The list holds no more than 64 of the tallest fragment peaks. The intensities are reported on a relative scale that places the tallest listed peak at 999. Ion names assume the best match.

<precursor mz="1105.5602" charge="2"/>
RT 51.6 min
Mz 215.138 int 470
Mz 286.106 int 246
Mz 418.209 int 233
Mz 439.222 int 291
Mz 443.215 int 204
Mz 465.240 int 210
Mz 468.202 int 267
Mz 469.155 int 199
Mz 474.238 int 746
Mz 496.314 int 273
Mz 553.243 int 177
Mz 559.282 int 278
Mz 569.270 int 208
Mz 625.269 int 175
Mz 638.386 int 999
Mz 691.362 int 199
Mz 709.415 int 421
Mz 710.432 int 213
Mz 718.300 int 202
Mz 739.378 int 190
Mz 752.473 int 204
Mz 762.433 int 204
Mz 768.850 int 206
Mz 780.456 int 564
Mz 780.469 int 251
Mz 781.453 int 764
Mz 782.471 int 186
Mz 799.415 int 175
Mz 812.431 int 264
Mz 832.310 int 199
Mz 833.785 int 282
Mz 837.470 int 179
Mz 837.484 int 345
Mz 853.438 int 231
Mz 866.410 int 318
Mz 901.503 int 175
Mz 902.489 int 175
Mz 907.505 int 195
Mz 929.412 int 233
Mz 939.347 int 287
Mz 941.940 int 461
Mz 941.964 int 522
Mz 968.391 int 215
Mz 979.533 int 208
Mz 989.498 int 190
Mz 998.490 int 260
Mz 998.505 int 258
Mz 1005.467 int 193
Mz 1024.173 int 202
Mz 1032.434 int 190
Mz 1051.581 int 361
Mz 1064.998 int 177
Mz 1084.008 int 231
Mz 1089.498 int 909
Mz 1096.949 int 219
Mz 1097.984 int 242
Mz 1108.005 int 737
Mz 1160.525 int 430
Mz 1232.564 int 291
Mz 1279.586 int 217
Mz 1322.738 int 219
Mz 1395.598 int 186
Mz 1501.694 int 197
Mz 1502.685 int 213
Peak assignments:
| m/z | ion |
|---|---|
| 474.238 | y6 |
| 1089.498 | y13 |
| 1160.525 | y14 +A |
| 1501.694 | y19 |
| 941.964 | y24 2+ |
| 998.490 | y25 2+ +L |
| 215.138 | b2 +TL |
| 496.314 | b5 +LPA |
| 638.386 | b7 +AA |
| 709.415 | b8 +A |
| 780.456 | b9 +A |
| 837.484 | b10 +G |
| 989.498 | y25-H2O 2+ |
| 1502.685 | y19 isotope |
What it could be:
1. TLLPAAAAAGAAAASGGEEGVGGAGGR (0.90)
PTMs: none | Calculated mass: 2209.1087 Da | Error: -1.3 ppm | Intensity explained: 34% | Bonds covered: 10 of 26 | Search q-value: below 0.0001 | Organism: Homo sapiens | Precursor neutral mass: 2209.106 Da

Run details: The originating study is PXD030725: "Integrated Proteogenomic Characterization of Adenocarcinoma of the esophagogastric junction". Species sampled: Homo sapiens. Tissue ground under liquid nitrogen, lysed, TCA precipitated, trypsin digested; phosphopeptides enriched by IMAC; nanoElute reversed-phase gradient, timsTOF Pro in PASEF mode. The protease here was trypsin.